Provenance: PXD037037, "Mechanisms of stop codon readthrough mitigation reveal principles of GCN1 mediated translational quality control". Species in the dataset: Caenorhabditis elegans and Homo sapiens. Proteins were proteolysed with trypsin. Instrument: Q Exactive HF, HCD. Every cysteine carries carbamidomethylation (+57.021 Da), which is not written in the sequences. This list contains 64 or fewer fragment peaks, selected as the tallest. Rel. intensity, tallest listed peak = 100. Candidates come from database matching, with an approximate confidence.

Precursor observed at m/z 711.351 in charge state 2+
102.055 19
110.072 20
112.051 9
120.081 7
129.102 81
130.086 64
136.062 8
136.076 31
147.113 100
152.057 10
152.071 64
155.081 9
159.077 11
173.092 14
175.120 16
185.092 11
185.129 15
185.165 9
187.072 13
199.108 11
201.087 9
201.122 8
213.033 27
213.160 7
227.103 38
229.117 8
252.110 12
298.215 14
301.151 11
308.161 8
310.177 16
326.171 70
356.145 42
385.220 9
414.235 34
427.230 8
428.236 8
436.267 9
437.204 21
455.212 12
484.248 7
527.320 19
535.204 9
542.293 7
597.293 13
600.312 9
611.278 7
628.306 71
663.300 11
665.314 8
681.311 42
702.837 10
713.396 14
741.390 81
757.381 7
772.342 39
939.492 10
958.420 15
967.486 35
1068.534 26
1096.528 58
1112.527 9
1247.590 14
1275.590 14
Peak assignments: none
Peptide call: none found